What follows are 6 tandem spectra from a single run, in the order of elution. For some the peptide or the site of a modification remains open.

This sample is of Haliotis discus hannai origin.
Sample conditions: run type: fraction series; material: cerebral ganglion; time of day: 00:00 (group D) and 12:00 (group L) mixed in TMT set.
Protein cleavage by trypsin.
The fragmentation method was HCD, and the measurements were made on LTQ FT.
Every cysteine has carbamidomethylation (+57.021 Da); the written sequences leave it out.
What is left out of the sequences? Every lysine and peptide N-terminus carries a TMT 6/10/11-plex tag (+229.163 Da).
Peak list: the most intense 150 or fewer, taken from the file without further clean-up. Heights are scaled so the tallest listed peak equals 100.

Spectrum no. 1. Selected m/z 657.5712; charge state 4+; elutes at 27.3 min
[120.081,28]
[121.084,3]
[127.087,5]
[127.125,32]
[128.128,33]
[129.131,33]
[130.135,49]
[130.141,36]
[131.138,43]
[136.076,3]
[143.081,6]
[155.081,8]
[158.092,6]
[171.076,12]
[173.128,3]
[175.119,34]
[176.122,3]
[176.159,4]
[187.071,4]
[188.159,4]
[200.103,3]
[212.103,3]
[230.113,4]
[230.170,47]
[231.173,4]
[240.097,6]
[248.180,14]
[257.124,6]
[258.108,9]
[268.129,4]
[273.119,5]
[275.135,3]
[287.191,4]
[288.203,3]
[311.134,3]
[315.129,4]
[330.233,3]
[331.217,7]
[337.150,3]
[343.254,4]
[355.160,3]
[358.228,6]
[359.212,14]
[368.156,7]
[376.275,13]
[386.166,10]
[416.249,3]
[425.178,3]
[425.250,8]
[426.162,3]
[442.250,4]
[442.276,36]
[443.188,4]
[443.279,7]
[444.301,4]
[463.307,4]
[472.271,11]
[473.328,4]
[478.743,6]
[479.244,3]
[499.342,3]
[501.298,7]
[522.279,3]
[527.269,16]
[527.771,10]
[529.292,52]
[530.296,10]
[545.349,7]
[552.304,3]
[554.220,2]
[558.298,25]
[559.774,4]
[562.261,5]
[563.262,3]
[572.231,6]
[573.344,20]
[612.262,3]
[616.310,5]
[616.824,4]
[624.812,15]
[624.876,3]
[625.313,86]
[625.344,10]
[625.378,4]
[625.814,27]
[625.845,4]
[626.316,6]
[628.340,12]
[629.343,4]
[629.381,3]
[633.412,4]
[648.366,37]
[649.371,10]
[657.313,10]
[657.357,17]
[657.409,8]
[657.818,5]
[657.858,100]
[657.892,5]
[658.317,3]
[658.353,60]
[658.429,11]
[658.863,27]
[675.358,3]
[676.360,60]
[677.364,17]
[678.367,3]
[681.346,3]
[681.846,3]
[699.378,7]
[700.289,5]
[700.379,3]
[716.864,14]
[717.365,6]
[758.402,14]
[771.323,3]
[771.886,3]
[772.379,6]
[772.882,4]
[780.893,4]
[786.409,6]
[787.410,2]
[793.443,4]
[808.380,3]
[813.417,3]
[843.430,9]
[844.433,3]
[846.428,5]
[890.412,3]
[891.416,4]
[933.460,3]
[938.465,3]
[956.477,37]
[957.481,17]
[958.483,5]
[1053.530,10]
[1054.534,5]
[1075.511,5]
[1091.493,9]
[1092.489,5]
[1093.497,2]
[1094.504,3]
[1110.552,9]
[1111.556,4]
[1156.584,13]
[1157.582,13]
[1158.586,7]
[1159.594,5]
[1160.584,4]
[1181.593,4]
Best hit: GANGFP(+15.99)GSQGEAGAAGPP(+15.99)GSAGEPGLR
ID confidence: 75%
Fragment annotation: imm(F) at 120.08, imm(F) 13C at 121.08, reporter at 127.13, reporter at 128.13, reporter at 129.13, reporter at 130.14, reporter at 130.14, reporter at 131.14, y_1-NH3 at 158.09, y_1 at 175.12, y_1 13C at 176.12, int(AGA) at 200.10, tag ion at 230.17, tag ion 13C at 231.17, int(P(+15.99)GS-H2O) at 240.10, int(GAAG) at 257.12, int(P(+15.99)GS) at 258.11, int(GPP(+15.99)) at 268.13, int(GSQ) at 273.12, b_1 at 287.19, y_2 at 288.20, int(QGE) at 315.13, a_2 at 330.23, int(PP(+15.99)GS) at 355.16, b_2 at 358.23, int(P(+15.99)GSQ) at 386.17, y_4-NH3 at 425.25, y_4 at 442.28, int(P(+15.99)GSQG) at 443.19, y_4 13C at 443.28, b_3 at 472.27, y_10^2+ at 478.74, y_10^2+ 13C at 479.24, a_4 at 501.30, y_11^2+ at 527.27, y_11^2+ 13C at 527.77, b_4 at 529.29, b_4 13C at 530.30, int(P(+15.99)GSQGE) at 572.23, y_6 at 628.34, y_6 13C at 629.34, a_5 at 648.37, a_5 13C at 649.37, b_5 at 676.36, b_5 13C at 677.36, b_5 13C2 at 678.37, y_7 at 699.38, y_7 13C at 700.38, b_6-NH3 at 772.38, y_8 at 786.41, y_8 13C at 787.41, y_9 at 843.43, y_9 13C at 844.43, b_7 at 846.43, y_20^2+ at 891.42, b_8 at 933.46, y_10-H2O at 938.47, y_10 at 956.48, y_10 13C at 957.48, y_10 13C2 at 958.48, y_11 at 1053.53, y_11 13C at 1054.53, y_12 at 1110.55, y_12 13C at 1111.56, y_13 at 1181.59

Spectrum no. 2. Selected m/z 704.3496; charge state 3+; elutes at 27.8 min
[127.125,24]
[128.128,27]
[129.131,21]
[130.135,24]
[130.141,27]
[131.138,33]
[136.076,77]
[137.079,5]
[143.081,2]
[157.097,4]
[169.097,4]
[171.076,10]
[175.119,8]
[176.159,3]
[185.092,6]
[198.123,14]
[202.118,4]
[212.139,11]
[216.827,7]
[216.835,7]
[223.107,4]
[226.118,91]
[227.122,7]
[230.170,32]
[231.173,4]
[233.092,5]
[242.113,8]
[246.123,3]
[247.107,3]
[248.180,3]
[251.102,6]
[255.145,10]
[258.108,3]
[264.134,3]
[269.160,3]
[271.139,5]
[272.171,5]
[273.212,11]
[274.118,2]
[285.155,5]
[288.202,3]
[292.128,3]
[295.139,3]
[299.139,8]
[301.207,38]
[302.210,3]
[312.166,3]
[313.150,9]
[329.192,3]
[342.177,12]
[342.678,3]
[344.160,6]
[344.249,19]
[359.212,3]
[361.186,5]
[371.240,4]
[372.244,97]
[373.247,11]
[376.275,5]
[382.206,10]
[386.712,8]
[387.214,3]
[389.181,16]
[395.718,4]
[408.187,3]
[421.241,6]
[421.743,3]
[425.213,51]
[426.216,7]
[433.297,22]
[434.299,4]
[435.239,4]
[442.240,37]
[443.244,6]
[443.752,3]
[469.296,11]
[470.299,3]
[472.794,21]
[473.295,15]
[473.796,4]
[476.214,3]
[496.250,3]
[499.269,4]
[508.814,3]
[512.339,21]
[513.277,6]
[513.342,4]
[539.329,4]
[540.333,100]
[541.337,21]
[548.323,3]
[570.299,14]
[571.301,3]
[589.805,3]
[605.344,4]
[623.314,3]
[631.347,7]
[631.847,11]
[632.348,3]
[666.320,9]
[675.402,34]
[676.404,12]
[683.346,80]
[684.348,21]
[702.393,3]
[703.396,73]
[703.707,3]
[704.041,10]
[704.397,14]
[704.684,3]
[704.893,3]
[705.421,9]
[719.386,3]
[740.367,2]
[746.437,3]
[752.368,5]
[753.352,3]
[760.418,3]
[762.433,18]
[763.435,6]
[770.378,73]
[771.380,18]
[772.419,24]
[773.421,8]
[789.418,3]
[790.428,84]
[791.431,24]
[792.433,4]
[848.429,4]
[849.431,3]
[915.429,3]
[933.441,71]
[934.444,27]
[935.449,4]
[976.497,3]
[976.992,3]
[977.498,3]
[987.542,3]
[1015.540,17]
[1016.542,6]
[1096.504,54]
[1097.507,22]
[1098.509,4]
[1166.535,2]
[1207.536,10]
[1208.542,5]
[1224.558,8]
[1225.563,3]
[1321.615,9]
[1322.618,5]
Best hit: AAPAYSPQYYSP(+15.99)GAP(+15.99)GPR
ID confidence: 90%
Mods: oxidation on P12 and oxidation on P15
Explained intensity: 79%
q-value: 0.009
Protein: Type I collagen (A0A3G1ZIU1)
Fragment annotation: reporter at 127.13, reporter at 128.13, reporter at 129.13, reporter at 130.14, reporter at 130.14, reporter at 131.14, imm(Y) at 136.08, imm(Y) 13C at 137.08, int(P(+15.99)G-CO) at 143.08, int(SP-CO) at 157.10, int(AP) at 169.10, int(P(+15.99)G) at 171.08, y_1 at 175.12, int(SP) at 185.09, int(PQ-CO) at 198.12, int(YS-CO) at 223.11, int(PQ) at 226.12, int(PQ) 13C at 227.12, tag ion at 230.17, tag ion 13C at 231.17, int(YS-H2O) at 233.09, int(P(+15.99)GA) at 242.11, int(YS) at 251.10, y_2-NH3 at 255.15, int(SP(+15.99)G) at 258.11, int(QY-CO) at 264.13, y_2 at 272.17, a_1 at 273.21, int(QY) at 292.13, int(SPQ-H2O) at 295.14, b_1 at 301.21, b_1 13C at 302.21, y_3-NH3 at 312.17, int(SPQ) at 313.15, y_3 at 329.19, y_7^2+ at 342.18, y_7^2+ 13C at 342.68, a_2 at 344.25, b_2 at 372.24, b_2 13C at 373.25, int(PQY) at 389.18, y_4-NH3 at 425.21, y_4-NH3 13C at 426.22, y_4 at 442.24, y_4 13C at 443.24, b_3 at 469.30, b_3 13C at 470.30, int(YSPQ) at 476.21, y_5-NH3 at 496.25, a_4 at 512.34, y_5 at 513.28, a_4 13C at 513.34, b_4 at 540.33, b_4 13C at 541.34, y_6 at 570.30, y_6 13C at 571.30, y_7-NH3 at 666.32, y_7 at 683.35, y_7 13C at 684.35, y_8-H2O at 752.37, y_8-NH3 at 753.35, a_6 at 762.43, a_6 13C at 763.44, y_8 at 770.38, y_8 13C at 771.38, b_6-H2O at 772.42, b_6-H2O 13C at 773.42, b_6 at 790.43, b_6 13C at 791.43, b_6 13C2 at 792.43, y_9-H2O at 915.43, y_9 at 933.44, y_9 13C at 934.44, y_9 13C2 at 935.45, a_8 at 987.54, b_8 at 1015.54, b_8 13C at 1016.54, y_10 at 1096.50, y_10 13C at 1097.51, y_10 13C2 at 1098.51, y_11-NH3 at 1207.54, y_11-NH3 13C at 1208.54, y_11 at 1224.56, y_11 13C at 1225.56, y_12 at 1321.62, y_12 13C at 1322.62

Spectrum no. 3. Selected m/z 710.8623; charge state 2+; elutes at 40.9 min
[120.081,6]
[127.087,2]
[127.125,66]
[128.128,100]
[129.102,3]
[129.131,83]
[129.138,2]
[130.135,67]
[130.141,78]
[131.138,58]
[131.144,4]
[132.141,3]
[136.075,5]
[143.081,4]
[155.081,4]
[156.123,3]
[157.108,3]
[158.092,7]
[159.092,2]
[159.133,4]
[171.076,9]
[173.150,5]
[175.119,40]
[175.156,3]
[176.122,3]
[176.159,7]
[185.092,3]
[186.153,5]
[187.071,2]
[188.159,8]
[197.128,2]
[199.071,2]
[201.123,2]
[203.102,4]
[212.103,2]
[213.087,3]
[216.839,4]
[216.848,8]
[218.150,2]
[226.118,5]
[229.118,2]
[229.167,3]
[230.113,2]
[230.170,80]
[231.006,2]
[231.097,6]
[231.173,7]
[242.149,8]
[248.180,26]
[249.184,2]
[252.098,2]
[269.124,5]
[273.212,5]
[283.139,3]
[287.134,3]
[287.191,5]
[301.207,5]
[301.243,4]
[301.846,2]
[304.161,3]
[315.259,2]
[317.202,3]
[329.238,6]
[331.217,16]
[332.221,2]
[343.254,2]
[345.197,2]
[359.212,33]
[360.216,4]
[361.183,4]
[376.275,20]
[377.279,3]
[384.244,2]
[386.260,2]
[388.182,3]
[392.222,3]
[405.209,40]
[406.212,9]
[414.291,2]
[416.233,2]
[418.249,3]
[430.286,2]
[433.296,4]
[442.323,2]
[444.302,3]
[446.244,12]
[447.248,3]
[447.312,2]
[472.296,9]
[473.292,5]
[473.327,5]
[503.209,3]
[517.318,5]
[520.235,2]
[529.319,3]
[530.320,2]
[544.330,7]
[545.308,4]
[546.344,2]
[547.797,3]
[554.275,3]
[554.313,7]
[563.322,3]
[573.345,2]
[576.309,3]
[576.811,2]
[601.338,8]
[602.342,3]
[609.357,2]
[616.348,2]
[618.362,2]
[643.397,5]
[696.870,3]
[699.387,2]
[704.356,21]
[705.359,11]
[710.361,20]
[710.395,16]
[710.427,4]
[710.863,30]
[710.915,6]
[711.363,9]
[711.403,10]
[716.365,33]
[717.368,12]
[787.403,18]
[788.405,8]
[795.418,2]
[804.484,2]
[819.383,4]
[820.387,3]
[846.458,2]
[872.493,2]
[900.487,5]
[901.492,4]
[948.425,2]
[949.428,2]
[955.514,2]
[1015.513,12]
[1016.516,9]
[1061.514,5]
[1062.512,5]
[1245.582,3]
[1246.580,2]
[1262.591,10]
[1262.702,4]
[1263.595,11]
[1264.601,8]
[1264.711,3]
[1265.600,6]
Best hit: ELEDALDTER with an M+1 precursor
ID confidence: 99%
Mods: only the fixed ones
Explained intensity: 69%
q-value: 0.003
Protein: Paramyosin (A0A286QYA2)
Fragment annotation: reporter at 127.13, reporter at 128.13, reporter at 129.13, reporter at 129.14, reporter at 130.14, reporter at 130.14, reporter at 131.14, reporter at 131.14, reporter 13C at 132.14, y_1-H2O at 157.11, y_1-NH3 at 158.09, y_1 at 175.12, y_1 13C at 176.12, tag ion at 230.17, tag ion 13C at 231.17, y_2-NH3 at 287.13, y_2 at 304.16, a_1 at 331.22, a_1 13C at 332.22, b_1 at 359.21, b_1 13C at 360.22, y_3-NH3 at 388.18, y_3 at 405.21, y_3 13C at 406.21, a_2 at 444.30, b_2 at 472.30, y_4-NH3 at 503.21, y_4 at 520.24, a_3 at 573.35, b_3 at 601.34, b_3 13C at 602.34, y_6 at 704.36, y_6 13C at 705.36, precursor^2+ at 710.36, precursor^2+ 13C at 710.86, precursor^2+ 13C2 at 711.36, b_4 at 716.37, b_4 13C at 717.37, b_5 at 787.40, b_5 13C at 788.41, y_7 at 819.38, y_7 13C at 820.39, a_6 at 872.49, b_6 at 900.49, b_6 13C at 901.49, y_8 at 948.43, y_8 13C at 949.43, b_7 at 1015.51, b_7 13C at 1016.52, y_9 at 1061.51, y_9 13C at 1062.51

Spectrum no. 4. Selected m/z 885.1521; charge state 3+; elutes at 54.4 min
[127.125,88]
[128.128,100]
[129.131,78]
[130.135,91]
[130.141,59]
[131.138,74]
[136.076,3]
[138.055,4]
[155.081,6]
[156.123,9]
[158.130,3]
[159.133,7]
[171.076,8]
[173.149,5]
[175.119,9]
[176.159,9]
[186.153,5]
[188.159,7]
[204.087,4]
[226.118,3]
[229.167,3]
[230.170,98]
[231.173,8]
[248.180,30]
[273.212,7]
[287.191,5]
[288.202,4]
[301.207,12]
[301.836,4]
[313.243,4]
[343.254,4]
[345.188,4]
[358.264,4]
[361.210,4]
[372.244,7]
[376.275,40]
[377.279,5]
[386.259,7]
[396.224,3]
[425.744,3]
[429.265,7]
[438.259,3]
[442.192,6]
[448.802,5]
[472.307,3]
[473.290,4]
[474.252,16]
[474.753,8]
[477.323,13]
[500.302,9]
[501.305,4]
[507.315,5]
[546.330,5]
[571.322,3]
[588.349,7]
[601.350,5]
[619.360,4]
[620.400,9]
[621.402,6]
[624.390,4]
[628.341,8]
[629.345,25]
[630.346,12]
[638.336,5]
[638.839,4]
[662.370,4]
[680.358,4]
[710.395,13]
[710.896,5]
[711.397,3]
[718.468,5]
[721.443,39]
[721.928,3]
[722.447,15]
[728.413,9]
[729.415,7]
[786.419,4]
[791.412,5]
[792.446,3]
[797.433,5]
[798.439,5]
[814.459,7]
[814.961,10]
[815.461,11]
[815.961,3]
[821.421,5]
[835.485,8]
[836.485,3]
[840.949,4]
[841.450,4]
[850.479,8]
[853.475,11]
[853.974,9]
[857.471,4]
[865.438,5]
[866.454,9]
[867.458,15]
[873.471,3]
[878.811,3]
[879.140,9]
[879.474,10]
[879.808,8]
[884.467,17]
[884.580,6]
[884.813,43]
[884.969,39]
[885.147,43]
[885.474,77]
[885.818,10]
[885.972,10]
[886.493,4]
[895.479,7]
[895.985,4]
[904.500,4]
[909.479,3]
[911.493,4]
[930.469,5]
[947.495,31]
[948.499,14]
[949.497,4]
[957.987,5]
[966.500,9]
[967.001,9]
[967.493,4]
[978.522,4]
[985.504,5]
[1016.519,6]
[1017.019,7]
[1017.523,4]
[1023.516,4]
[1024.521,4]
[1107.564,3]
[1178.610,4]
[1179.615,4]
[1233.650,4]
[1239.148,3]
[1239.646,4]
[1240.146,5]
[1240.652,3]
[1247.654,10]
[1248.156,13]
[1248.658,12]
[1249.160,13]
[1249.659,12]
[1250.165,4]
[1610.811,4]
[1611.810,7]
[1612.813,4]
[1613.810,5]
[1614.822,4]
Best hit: AMRPFN(+0.98)KDFNHNPFTK with an M+1 precursor
ID confidence: 90%
Mods: deamidation on N6
Explained intensity: 63%
Protein: Hemocyanin type 1 (A0A7R6RYX0)
Fragment annotation: reporter at 127.13, reporter at 128.13, reporter at 129.13, reporter at 130.14, reporter at 130.14, reporter at 131.14, tag ion at 230.17, tag ion 13C at 231.17, a_1 at 273.21, b_1 at 301.21, y_1-H2O at 358.26, y_1 at 376.28, y_1 13C at 377.28, b_6^2+ at 474.25, b_6^2+ 13C at 474.75, y_2 at 477.32, b_3-NH3 at 571.32, b_3 at 588.35, y_3 at 624.39, b_8^2+ at 710.40, b_8^2+ 13C at 710.90, b_8^2+ 13C2 at 711.40, y_4 at 721.44, y_4 13C at 722.45, b_5-H2O at 814.46, b_5-H2O 13C at 815.46, y_5 at 835.49, y_5 13C at 836.49, b_10^2+ at 840.95, b_10^2+ 13C at 841.45, y_10^2+ at 853.48, y_10^2+ 13C at 853.97, precursor-H2O^3+ at 878.81, precursor-NH3^3+ at 879.14, precursor-NH3^3+ 13C at 879.47, precursor-NH3^3+ 13C2 at 879.81, precursor^3+ at 884.81, precursor^3+ 13C at 885.15, precursor^3+ 13C2 at 885.47, b_11^2+ at 909.48, b_6-NH3 at 930.47, b_6 at 947.50, b_6 13C at 948.50, b_6 13C2 at 949.50, b_12-NH3^2+ at 957.99, b_12^2+ at 966.50, b_12^2+ 13C at 967.00, y_8 at 1233.65

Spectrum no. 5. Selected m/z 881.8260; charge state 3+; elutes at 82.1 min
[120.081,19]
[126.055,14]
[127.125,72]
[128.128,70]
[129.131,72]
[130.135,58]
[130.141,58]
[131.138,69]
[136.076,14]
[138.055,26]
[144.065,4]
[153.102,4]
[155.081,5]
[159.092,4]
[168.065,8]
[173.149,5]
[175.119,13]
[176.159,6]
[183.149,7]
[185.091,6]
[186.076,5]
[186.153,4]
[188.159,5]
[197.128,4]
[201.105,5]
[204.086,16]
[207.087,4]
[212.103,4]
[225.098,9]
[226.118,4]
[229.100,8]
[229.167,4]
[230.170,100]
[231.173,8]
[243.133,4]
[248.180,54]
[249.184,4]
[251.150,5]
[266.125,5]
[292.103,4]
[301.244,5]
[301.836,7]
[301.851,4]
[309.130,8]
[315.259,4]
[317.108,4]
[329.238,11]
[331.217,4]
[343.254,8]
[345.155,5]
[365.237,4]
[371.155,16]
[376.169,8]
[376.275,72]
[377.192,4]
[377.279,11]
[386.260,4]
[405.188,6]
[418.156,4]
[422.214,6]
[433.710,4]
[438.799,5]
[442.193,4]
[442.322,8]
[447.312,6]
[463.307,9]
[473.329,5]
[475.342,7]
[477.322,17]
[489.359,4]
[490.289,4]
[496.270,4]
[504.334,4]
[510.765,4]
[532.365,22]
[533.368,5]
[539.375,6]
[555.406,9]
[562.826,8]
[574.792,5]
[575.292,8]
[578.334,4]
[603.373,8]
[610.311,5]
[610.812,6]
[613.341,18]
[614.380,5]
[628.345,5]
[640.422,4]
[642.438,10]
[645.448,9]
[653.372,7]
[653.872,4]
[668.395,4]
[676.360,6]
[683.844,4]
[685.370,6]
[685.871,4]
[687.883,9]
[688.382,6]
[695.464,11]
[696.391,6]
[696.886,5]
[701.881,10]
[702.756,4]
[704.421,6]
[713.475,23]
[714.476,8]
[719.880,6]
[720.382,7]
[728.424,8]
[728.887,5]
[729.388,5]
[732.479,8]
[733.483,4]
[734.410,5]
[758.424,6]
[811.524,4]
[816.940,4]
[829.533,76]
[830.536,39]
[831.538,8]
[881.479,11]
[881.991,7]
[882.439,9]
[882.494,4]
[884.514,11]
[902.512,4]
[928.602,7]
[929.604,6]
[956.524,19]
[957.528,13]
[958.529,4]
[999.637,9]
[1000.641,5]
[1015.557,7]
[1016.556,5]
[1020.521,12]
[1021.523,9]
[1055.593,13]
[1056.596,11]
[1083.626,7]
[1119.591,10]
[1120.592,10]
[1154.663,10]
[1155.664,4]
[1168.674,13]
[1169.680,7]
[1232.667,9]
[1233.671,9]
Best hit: M(+15.99)LITSNDVIHSWAVPSLGVK with an M+2 precursor
ID confidence: 90%
Mods: oxidation on M1
Explained intensity: 58%
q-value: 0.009
Fragment annotation: reporter at 127.13, reporter at 128.13, reporter at 129.13, reporter at 130.14, reporter at 130.14, reporter at 131.14, imm(W) at 159.09, tag ion at 230.17, tag ion 13C at 231.17, int(SND) at 317.11, int(SWA) at 345.16, y_1 at 376.28, y_1 13C at 377.28, int(TSND) at 418.16, y_2 at 475.34, b_2 at 490.29, y_3 at 532.37, y_3 13C at 533.37, b_3-CH4SO at 539.38, b_3 at 603.37, b_4-CH4SO at 640.42, y_4 at 645.45, b_10-H2O^2+ at 676.36, b_10^2+ at 685.37, b_10^2+ 13C at 685.87, b_4 at 704.42, b_11-H2O^2+ at 719.88, b_11-H2O^2+ 13C at 720.38, b_11^2+ at 728.89, b_11^2+ 13C at 729.39, y_5 at 732.48, y_5 13C at 733.48, y_6-H2O at 811.52, y_6 at 829.53, y_6 13C at 830.54, y_6 13C2 at 831.54, y_7 at 928.60, y_7 13C at 929.60, b_7-CH4SO at 956.52, b_7-CH4SO 13C at 957.53, b_7-CH4SO 13C2 at 958.53, y_8 at 999.64, y_8 13C at 1000.64, b_7 at 1020.52, b_7 13C at 1021.52, b_8-CH4SO at 1055.59, b_8-CH4SO 13C at 1056.60, b_8 at 1119.59, b_8 13C at 1120.59, b_9-CH4SO at 1168.67, b_9-CH4SO 13C at 1169.68, b_9 at 1232.67, b_9 13C at 1233.67

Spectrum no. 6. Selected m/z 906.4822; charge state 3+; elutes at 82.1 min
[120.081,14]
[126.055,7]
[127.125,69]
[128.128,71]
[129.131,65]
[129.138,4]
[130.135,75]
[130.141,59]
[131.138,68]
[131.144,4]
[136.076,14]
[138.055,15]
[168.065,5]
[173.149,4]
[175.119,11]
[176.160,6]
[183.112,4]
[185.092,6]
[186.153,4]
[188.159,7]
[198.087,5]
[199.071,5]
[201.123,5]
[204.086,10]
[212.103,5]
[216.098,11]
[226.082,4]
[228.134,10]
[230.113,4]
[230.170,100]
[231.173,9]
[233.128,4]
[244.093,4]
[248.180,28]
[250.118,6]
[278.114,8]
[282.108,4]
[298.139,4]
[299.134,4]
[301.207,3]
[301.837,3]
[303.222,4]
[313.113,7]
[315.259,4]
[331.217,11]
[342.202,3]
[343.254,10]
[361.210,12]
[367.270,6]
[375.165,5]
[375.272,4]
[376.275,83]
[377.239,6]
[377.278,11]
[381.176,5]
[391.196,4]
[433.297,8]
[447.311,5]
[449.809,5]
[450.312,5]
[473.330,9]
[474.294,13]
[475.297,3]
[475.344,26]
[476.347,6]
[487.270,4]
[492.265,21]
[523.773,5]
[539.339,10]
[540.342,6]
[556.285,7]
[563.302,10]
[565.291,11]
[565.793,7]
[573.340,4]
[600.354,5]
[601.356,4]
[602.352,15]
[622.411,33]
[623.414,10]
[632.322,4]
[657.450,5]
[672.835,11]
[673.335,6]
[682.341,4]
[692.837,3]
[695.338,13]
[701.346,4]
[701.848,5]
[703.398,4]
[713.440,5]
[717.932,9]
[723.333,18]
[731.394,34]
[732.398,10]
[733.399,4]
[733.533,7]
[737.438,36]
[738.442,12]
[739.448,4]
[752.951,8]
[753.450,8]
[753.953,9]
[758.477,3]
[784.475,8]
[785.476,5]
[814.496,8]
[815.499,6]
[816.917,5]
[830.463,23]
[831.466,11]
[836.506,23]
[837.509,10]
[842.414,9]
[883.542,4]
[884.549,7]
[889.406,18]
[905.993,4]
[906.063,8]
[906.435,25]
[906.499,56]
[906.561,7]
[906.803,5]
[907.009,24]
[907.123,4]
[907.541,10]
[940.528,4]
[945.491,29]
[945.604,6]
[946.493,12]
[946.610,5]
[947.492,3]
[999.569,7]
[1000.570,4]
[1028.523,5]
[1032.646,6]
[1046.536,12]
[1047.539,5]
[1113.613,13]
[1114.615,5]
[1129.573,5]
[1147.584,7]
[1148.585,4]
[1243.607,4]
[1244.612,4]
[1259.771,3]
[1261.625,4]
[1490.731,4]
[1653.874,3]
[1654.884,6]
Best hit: MIQEVDTTNTGAINYVDFVK with an M+1 precursor
ID confidence: 99%
Mods: only the fixed ones
Explained intensity: 60%
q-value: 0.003
Protein: Allograft inflammatory factor (Q0MUS3)
Fragment annotation: imm(F) at 120.08, reporter at 127.13, reporter at 128.13, reporter at 129.13, reporter at 129.14, reporter at 130.14, reporter at 130.14, reporter at 131.14, reporter at 131.14, imm(Y) at 136.08, int(TGA-H2O) at 212.10, int(TGA) at 230.11, tag ion at 230.17, tag ion 13C at 231.17, b_1 at 361.21, y_1 at 376.28, y_1 13C at 377.28, int(INY) at 391.20, b_2 at 474.29, b_2 13C at 475.30, y_2 at 475.34, y_2 13C at 476.35, b_3 at 602.35, y_3 at 622.41, y_3 13C at 623.41, a_4 at 703.40, b_4 at 731.39, b_4 13C at 732.40, b_4 13C2 at 733.40, y_4 at 737.44, y_4 13C at 738.44, y_4 13C2 at 739.45, b_5 at 830.46, b_5 13C at 831.47, y_5 at 836.51, y_5 13C at 837.51, b_6 at 945.49, b_6 13C at 946.49, b_6 13C2 at 947.49, y_6 at 999.57, y_6 13C at 1000.57, b_7-H2O at 1028.52, b_7 at 1046.54, b_7 13C at 1047.54, y_7 at 1113.61, y_7 13C at 1114.62, b_8-H2O at 1129.57, b_8 at 1147.58, b_8 13C at 1148.59, b_9-H2O at 1243.61, b_9-H2O 13C at 1244.61, b_9 at 1261.63, b_12 at 1490.73, y_13-NH3 at 1653.87, y_13-NH3 13C at 1654.88